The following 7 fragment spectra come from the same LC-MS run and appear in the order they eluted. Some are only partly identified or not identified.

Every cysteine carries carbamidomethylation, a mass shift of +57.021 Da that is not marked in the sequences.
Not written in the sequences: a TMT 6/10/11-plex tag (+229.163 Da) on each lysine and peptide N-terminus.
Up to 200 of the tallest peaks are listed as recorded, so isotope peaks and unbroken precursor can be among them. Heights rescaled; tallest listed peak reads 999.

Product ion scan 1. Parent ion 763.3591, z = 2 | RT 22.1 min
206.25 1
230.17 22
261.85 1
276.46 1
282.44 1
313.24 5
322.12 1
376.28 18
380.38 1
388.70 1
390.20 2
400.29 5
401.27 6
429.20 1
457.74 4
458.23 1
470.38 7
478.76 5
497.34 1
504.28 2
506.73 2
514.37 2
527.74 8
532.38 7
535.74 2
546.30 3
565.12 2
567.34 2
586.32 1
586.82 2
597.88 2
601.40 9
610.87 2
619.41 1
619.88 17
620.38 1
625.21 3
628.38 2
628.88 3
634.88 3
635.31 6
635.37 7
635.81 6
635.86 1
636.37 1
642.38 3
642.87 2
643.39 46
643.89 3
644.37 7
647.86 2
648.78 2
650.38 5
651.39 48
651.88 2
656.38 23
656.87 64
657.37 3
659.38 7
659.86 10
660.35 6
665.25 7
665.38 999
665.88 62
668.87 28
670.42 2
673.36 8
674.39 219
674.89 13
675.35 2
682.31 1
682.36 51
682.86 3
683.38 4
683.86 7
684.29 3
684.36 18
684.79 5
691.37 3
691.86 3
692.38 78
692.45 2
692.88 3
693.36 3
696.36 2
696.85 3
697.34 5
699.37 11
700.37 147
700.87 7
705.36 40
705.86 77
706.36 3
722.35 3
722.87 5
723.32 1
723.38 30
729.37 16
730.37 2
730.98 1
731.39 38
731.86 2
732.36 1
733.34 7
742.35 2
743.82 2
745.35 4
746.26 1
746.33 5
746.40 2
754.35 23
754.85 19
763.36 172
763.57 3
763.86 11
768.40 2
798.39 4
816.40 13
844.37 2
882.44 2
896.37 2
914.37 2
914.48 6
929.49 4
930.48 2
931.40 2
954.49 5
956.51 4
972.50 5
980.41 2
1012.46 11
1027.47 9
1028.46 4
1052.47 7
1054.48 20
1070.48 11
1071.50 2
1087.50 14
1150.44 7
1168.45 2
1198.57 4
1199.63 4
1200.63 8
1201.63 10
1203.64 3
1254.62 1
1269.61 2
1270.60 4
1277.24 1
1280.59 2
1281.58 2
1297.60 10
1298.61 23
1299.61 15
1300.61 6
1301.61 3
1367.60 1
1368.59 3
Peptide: CRNS(+79.97)S(+79.97)RK (confidence 0.90)
Assigned peaks: 230.17 [tag ion], 376.28 [y1], 390.20 [b1], 514.37 [y2-H2O], 532.38 [y2], 546.30 [b2], 601.40 [y3-H3PO4], 660.35 [b3], 699.37 [y3], 729.37 [b4-H3PO4], 730.37 [b4-H3PO4 isotope], 754.35 [precursor-H2O²⁺], 763.36 [precursor²⁺], 763.86 [precursor²⁺ isotope], 768.40 [y4-H3PO4], 882.44 [y5-H3PO4], 896.37 [b5-H3PO4], 980.41 [y5], 1052.47 [b6-H3PO4], 1150.44 [b6]

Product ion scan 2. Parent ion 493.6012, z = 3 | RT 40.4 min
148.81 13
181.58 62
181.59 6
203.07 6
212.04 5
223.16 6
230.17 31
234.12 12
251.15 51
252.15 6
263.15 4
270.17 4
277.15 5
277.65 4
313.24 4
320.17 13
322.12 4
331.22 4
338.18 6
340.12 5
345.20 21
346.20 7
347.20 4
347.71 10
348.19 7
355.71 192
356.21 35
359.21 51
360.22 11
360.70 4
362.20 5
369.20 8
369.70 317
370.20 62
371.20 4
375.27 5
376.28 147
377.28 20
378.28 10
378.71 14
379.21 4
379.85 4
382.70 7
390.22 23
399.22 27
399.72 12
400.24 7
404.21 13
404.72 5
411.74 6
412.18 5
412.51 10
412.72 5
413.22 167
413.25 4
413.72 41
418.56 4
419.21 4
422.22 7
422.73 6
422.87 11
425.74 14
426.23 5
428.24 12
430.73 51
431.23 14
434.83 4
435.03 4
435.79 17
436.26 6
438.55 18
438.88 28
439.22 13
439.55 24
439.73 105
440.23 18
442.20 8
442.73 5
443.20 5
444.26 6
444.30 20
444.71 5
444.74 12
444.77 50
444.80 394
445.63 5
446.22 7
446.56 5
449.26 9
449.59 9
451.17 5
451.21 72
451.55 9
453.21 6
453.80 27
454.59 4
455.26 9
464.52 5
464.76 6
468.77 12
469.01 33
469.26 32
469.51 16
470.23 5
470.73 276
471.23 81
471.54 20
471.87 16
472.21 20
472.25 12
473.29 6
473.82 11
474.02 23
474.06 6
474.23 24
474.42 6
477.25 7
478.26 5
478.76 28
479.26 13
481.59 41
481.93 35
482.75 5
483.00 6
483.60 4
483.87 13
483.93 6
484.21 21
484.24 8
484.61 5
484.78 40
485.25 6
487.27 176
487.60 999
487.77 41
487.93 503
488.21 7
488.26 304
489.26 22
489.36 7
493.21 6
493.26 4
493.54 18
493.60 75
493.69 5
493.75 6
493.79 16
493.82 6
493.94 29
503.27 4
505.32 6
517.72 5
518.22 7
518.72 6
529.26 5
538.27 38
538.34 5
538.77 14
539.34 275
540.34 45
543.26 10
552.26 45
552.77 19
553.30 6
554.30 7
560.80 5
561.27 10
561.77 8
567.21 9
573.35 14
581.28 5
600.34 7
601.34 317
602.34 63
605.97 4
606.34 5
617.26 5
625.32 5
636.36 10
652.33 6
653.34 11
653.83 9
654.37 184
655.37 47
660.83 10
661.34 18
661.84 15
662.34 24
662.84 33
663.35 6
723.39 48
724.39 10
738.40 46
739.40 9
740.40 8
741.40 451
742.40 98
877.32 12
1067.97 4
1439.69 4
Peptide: EELHSDYK (confidence 0.99)
Assigned peaks: 203.07 [int(SD)], 223.16 [int(LH-CO)], 230.17 [tag ion], 251.15 [int(LH)], 252.15 [int(LH) isotope], 270.17 [y2²⁺], 320.17 [int(LHS-H2O)], 322.12 [int(HSD-H2O)], 331.22 [a1], 338.18 [int(LHS)], 340.12 [int(HSD)], 359.21 [b1], 360.22 [b1 isotope], 360.70 [b4-H2O²⁺], 362.20 [y4-H2O²⁺], 369.70 [b4²⁺], 370.20 [b4²⁺ isotope], 376.28 [y1], 377.28 [y1 isotope], 378.28 [y1 2nd isotope], 404.21 [b5-H2O²⁺], 404.72 [b5-H2O²⁺ isotope], 413.22 [b5²⁺], 413.72 [b5²⁺ isotope], 430.73 [y5-H2O²⁺], 431.23 [y5-H2O²⁺ isotope], 439.73 [y5²⁺], 440.23 [y5²⁺ isotope], 453.21 [int(LHSD)], 470.73 [b6²⁺], 471.23 [b6²⁺ isotope], 487.27 [y6-H2O²⁺], 487.60 [precursor-H2O³⁺], 487.77 [y6-H2O²⁺ isotope], 487.93 [precursor-H2O³⁺ isotope], 488.26 [b2], 489.26 [b2 isotope], 493.60 [precursor³⁺], 539.34 [y2], 540.34 [y2 isotope], 543.26 [b7-H2O²⁺], 552.26 [b7²⁺], 552.77 [b7²⁺ isotope], 560.80 [y7²⁺], 573.35 [a3], 601.34 [b3], 602.34 [b3 isotope], 636.36 [y3-H2O], 654.37 [y3], 655.37 [y3 isotope], 723.39 [y4-H2O], 724.39 [y4-H2O isotope], 738.40 [b4], 739.40 [b4 isotope], 740.40 [b4 2nd isotope], 741.40 [y4], 742.40 [y4 isotope]

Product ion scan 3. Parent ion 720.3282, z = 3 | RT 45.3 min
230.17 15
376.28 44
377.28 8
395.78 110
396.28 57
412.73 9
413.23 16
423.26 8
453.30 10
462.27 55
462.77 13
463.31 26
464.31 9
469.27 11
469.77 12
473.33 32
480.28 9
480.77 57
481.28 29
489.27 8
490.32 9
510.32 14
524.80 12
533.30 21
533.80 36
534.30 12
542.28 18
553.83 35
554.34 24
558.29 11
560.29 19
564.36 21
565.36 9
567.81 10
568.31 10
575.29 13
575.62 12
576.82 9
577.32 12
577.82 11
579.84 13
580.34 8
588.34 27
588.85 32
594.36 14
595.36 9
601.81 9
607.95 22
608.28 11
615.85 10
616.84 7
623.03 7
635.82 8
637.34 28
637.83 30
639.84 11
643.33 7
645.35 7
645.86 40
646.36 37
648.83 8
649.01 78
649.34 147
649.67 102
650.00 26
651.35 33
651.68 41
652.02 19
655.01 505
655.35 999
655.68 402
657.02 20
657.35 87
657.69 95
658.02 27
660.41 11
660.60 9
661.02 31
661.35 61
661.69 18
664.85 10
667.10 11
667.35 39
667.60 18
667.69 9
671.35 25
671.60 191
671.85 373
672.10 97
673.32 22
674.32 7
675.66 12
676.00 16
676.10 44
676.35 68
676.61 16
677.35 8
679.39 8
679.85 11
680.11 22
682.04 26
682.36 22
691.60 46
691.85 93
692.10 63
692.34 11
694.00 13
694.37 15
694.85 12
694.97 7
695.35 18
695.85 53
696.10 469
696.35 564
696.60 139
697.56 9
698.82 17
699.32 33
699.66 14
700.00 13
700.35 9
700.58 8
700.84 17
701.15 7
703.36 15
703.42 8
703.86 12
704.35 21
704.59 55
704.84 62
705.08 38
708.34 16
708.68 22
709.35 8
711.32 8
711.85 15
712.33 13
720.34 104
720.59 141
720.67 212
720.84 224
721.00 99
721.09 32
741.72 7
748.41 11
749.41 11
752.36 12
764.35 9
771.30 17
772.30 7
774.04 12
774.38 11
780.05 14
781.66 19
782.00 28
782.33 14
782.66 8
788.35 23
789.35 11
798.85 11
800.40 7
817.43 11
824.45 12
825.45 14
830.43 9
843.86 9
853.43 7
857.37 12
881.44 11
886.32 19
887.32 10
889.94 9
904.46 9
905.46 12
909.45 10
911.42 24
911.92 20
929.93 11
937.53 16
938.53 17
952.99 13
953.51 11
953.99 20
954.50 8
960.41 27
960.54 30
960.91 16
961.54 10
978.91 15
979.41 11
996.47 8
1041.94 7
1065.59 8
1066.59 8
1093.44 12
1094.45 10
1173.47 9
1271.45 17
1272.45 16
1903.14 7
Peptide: GMAS(+79.97)DDS(+79.97)SNDGKK (confidence 0.80); or GMAS(+79.97)DDSS(+79.97)NDGKK (confidence 0.05)
The site of the modification is ambiguous.
Assigned peaks for the leading candidate: 230.17 [tag ion], 376.28 [y1], 377.28 [y1 isotope], 395.78 [y3²⁺], 396.28 [y3²⁺ isotope], 453.30 [y4²⁺], 489.27 [b3], 510.32 [y5²⁺], 553.83 [y6²⁺], 554.34 [y6²⁺ isotope], 558.29 [b4-H3PO4], 588.34 [y7-H3PO4²⁺], 588.85 [y7-H3PO4²⁺ isotope], 637.34 [y7²⁺], 637.83 [y7²⁺ isotope], 645.86 [y8-H3PO4²⁺], 646.36 [y8-H3PO4²⁺ isotope], 673.32 [b5-H3PO4], 674.32 [b5-H3PO4 isotope], 694.85 [y8²⁺], 695.35 [y8²⁺ isotope], 752.36 [y9²⁺], 771.30 [b5], 772.30 [b5 isotope], 788.35 [b6-H3PO4], 789.35 [b6-H3PO4 isotope], 886.32 [b6], 887.32 [b6 isotope], 1271.45 [b10-H3PO4], 1272.45 [b10-H3PO4 isotope]

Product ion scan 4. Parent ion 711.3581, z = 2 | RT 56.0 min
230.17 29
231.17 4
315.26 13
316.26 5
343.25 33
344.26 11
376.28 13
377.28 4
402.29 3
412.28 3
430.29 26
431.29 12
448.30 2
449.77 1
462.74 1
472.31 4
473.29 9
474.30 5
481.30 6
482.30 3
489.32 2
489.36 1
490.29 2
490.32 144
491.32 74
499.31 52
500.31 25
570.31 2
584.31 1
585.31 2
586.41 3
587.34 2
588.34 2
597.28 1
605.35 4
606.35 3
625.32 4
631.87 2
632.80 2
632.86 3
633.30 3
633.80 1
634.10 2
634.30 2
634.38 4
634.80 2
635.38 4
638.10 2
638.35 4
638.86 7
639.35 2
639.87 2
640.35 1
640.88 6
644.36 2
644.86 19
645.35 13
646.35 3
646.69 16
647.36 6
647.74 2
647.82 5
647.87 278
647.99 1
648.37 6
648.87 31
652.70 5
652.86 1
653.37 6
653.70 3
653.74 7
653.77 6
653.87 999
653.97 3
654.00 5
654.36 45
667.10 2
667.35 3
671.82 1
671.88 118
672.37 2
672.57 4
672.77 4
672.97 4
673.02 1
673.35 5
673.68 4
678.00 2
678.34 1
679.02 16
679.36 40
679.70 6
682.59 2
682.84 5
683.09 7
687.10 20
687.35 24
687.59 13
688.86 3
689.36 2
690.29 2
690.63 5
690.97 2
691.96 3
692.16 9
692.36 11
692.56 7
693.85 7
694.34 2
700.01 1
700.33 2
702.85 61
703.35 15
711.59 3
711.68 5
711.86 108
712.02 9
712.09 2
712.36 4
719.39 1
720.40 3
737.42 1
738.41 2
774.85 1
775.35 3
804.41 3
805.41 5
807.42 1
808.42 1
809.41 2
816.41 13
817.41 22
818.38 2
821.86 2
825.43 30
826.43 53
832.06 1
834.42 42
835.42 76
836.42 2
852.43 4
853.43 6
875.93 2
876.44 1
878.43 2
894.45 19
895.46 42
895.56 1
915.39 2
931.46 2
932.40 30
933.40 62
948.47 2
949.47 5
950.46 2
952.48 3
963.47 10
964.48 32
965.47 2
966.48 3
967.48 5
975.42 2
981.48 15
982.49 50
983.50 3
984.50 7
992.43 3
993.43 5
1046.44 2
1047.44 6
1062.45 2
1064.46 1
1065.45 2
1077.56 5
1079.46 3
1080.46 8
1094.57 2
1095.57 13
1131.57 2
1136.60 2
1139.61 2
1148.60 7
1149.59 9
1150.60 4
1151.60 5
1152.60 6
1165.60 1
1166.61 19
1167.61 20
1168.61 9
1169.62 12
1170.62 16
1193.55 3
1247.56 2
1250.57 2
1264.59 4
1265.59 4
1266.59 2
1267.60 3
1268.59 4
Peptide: ISS(+79.97)YGDNK (confidence 0.98)
Assigned peaks: 230.17 [tag ion], 231.17 [tag ion isotope], 315.26 [a1], 316.26 [a1 isotope], 343.25 [b1], 344.26 [b1 isotope], 376.28 [y1], 377.28 [y1 isotope], 402.29 [a2], 412.28 [b2-H2O], 430.29 [b2], 431.29 [b2 isotope], 472.31 [y2-H2O], 473.29 [y2-NH3], 474.30 [y2-NH3 isotope], 490.32 [y2], 491.32 [y2 isotope], 499.31 [b3-H3PO4], 500.31 [b3-H3PO4 isotope], 587.34 [y3-H2O], 588.34 [y3-H2O isotope], 597.28 [b3], 605.35 [y3], 606.35 [y3 isotope], 644.36 [y4-H2O], 719.39 [b5-H3PO4], 807.42 [y5-H2O], 808.42 [y5-H2O isotope], 825.43 [y5], 834.42 [b6-H3PO4], 894.45 [y6-H3PO4], 932.40 [b6], 948.47 [b7-H3PO4], 981.48 [y7-H3PO4], 992.43 [y6], 1046.44 [b7], 1079.46 [y7]

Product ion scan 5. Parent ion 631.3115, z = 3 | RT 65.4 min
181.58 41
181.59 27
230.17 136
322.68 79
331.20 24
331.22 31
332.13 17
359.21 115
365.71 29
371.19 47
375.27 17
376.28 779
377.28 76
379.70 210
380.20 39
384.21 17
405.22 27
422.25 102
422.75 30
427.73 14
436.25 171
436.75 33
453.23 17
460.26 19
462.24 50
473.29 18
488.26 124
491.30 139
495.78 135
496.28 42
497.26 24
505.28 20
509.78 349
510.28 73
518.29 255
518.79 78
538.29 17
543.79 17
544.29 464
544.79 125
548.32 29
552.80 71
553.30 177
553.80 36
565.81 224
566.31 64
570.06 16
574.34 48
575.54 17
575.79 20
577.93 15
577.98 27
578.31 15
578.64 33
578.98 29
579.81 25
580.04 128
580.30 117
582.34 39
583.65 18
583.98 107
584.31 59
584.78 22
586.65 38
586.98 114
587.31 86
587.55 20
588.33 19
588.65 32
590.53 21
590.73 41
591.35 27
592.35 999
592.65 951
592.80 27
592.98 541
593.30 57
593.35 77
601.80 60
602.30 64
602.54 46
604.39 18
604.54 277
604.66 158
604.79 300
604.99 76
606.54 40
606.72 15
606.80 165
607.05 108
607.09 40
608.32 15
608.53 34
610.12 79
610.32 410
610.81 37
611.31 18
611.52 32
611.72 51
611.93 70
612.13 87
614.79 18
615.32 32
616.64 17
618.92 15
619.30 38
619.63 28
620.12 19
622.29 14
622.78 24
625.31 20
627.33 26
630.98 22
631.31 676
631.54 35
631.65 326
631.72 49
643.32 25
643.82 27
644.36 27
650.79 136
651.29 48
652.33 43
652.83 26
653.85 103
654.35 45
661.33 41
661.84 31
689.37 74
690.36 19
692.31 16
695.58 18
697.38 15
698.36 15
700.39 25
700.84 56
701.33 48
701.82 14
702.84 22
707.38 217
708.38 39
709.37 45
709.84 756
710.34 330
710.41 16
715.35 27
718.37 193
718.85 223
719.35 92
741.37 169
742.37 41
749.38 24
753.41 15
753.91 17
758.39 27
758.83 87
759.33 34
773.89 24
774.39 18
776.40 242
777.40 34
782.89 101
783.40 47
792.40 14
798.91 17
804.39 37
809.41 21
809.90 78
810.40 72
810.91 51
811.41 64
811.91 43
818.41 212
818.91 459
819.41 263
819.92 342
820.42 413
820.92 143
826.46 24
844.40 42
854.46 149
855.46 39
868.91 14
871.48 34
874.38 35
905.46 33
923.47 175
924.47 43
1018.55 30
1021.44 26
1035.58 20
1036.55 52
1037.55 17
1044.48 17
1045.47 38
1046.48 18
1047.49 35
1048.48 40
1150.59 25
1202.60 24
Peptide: EERNIFS(+79.97)DTDK (confidence 0.99)
Assigned peaks: 230.17 [tag ion], 322.68 [b3²⁺], 331.22 [a1], 359.21 [b1], 371.19 [b4-NH3²⁺], 376.28 [y1], 377.28 [y1 isotope], 379.70 [b4²⁺], 380.20 [b4²⁺ isotope], 427.73 [b5-NH3²⁺], 436.25 [b5²⁺], 436.75 [b5²⁺ isotope], 460.26 [a2], 462.24 [y6-H3PO4²⁺], 473.29 [y2-H2O], 488.26 [b2], 491.30 [y2], 509.78 [b6²⁺], 510.28 [b6²⁺ isotope], 544.29 [b7-H3PO4²⁺], 544.79 [b7-H3PO4²⁺ isotope], 574.34 [y3-H2O], 592.35 [y3], 601.80 [b8-H3PO4²⁺], 602.30 [b8-H3PO4²⁺ isotope], 625.31 [precursor-H2O³⁺], 627.33 [b3-NH3], 631.31 [precursor³⁺], 631.65 [precursor³⁺ isotope], 644.36 [b3], 650.79 [b8²⁺], 651.29 [b8²⁺ isotope], 652.33 [b9-H3PO4²⁺], 652.83 [b9-H3PO4²⁺ isotope], 653.85 [y9-H3PO4²⁺], 654.35 [y9-H3PO4²⁺ isotope], 689.37 [y4-H2O], 692.31 [b9-H2O²⁺], 702.84 [y9²⁺], 707.38 [y4], 708.38 [y4 isotope], 709.84 [b10-H3PO4²⁺], 710.34 [b10-H3PO4²⁺ isotope], 718.37 [y10-H3PO4²⁺], 741.37 [b4-NH3], 742.37 [b4-NH3 isotope], 758.83 [b10²⁺], 759.33 [b10²⁺ isotope], 776.40 [y5-H3PO4], 777.40 [y5-H3PO4 isotope], 854.46 [b5-NH3], 855.46 [b5-NH3 isotope], 871.48 [b5], 874.38 [y5], 923.47 [y6-H3PO4], 924.47 [y6-H3PO4 isotope], 1018.55 [b6], 1021.44 [y6], 1036.55 [y7-H3PO4], 1037.55 [y7-H3PO4 isotope], 1150.59 [y8-H3PO4], 1202.60 [b8-H3PO4]

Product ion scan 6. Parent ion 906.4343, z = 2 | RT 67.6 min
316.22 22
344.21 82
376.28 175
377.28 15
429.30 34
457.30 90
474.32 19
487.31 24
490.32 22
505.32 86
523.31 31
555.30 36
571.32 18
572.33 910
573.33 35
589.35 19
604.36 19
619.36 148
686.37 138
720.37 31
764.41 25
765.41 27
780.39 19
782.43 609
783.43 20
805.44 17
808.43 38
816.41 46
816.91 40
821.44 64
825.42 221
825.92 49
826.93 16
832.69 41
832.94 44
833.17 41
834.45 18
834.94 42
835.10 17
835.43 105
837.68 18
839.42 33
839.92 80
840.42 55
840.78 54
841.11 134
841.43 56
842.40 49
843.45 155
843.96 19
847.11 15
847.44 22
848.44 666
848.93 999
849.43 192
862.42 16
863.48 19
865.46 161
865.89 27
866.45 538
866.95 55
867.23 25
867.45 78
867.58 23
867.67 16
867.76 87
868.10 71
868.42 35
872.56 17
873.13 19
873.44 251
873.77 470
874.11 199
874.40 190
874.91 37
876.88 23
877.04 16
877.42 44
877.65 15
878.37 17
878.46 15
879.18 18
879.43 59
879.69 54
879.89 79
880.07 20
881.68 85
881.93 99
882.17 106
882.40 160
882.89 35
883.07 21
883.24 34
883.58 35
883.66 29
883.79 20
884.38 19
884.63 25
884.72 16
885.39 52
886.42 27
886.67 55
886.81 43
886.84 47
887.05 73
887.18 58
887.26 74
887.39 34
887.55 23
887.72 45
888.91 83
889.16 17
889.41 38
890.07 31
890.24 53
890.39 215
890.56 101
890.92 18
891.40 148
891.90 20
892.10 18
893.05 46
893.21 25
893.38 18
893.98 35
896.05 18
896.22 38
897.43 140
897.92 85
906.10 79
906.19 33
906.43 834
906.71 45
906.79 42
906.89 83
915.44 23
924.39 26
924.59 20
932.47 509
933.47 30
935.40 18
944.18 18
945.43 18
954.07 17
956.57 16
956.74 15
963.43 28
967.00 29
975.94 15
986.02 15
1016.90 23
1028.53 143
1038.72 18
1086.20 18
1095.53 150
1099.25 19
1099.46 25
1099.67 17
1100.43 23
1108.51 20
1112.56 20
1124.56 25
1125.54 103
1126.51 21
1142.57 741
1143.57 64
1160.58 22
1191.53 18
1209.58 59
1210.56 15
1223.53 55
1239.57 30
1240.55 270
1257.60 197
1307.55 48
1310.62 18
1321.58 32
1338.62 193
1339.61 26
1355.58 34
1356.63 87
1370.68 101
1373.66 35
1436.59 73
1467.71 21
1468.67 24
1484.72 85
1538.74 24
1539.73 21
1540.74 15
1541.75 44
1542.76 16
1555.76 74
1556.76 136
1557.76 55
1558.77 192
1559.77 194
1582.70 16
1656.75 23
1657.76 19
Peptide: NLDNYT(+79.97)YNEK (confidence 0.99)
Assigned peaks: 316.22 [a1], 344.21 [b1], 376.28 [y1], 377.28 [y1 isotope], 429.30 [a2], 457.30 [b2], 487.31 [y2-H2O], 505.32 [y2], 555.30 [b3-NH3], 572.33 [b3], 573.33 [b3 isotope], 619.36 [y3], 686.37 [b4], 764.41 [y4-H2O], 782.43 [y4], 783.43 [y4 isotope], 865.46 [y5-H3PO4], 897.43 [precursor-H2O²⁺], 897.92 [precursor-H2O²⁺ isotope], 906.43 [precursor²⁺], 932.47 [b6-H3PO4], 933.47 [b6-H3PO4 isotope], 945.43 [y5-H2O], 963.43 [y5], 1028.53 [y6-H3PO4], 1095.53 [b7-H3PO4], 1126.51 [y6], 1142.57 [y7-H3PO4], 1143.57 [y7-H3PO4 isotope], 1209.58 [b8-H3PO4], 1223.53 [y7-NH3], 1240.55 [y7], 1257.60 [y8-H3PO4], 1307.55 [b8], 1338.62 [b9-H3PO4], 1339.61 [b9-H3PO4 isotope], 1355.58 [y8], 1370.68 [y9-H3PO4], 1436.59 [b9], 1468.67 [y9]

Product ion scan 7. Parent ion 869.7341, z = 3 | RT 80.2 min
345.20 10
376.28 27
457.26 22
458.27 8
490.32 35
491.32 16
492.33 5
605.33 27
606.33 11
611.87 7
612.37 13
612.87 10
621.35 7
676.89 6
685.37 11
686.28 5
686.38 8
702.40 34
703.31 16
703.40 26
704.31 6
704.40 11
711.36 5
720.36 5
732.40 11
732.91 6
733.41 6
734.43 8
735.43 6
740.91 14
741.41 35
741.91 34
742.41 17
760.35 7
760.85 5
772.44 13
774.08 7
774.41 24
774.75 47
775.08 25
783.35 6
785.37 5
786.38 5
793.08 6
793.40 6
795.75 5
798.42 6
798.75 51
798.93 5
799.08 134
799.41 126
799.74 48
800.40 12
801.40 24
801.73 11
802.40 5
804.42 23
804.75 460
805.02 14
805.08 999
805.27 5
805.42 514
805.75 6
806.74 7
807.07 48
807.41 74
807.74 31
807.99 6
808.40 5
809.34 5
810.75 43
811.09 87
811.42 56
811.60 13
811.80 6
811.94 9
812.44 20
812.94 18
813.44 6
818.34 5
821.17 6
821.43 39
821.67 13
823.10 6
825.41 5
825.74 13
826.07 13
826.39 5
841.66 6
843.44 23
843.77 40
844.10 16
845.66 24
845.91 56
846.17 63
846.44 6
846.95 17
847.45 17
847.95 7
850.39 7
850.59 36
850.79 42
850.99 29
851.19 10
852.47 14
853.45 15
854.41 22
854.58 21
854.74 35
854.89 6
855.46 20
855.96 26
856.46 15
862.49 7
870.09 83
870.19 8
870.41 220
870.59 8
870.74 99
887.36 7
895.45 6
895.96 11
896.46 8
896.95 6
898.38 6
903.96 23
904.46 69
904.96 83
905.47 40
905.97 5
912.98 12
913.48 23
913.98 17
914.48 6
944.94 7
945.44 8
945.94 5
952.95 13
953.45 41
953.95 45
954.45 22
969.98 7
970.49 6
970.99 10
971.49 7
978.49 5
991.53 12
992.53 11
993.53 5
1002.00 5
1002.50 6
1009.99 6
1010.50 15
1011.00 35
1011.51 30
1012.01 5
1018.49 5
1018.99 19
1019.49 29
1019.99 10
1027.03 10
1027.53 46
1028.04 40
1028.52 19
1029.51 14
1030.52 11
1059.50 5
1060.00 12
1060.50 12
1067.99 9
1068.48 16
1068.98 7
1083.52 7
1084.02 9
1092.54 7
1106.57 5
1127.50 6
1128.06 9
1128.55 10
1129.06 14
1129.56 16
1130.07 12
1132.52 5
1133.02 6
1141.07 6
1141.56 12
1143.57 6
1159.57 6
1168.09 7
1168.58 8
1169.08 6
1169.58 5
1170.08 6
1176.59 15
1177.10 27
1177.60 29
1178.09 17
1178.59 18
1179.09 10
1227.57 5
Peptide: DIYLQENCKS(+79.97)DCS(+79.97)K (confidence 0.85)
Assigned peaks: 345.20 [b1], 376.28 [y1], 605.33 [y3-H3PO4], 606.33 [y3-H3PO4 isotope], 621.35 [b3], 686.28 [y3-NH3], 703.31 [y3], 704.31 [y3 isotope], 720.36 [y4-H3PO4], 734.43 [b4], 735.43 [b4 isotope], 818.34 [y4], 846.44 [b10-H3PO4²⁺], 862.49 [b5], 887.36 [y5-H3PO4], 903.96 [b11-H3PO4²⁺], 944.94 [y11-H3PO4²⁺], 945.44 [y11-H3PO4²⁺ isotope], 945.94 [y11-H3PO4²⁺ 2nd isotope], 952.95 [b11²⁺], 991.53 [b6], 992.53 [b6 isotope], 993.53 [b6 2nd isotope]

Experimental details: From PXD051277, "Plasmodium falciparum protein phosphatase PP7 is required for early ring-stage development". The sample is from Plasmodium falciparum 3D7. Recorded for this sample: strain: 3D7 DiCre PP7-HA:loxP; material: schizonts (saponin-lysed parasite pellet); medium: RPMI 1640 with Albumax II in human erythrocytes; extract: SMOAC phosphopeptide enrichment, basic reversed-phase fractionation; tmt channels: vehicle (DMSO) vs rapamycin-induced PP7 disruption, 5 each; fraction: fraction 4. Proteins were digested with trypsin. Instrument: Orbitrap Eclipse; fragmentation: CID.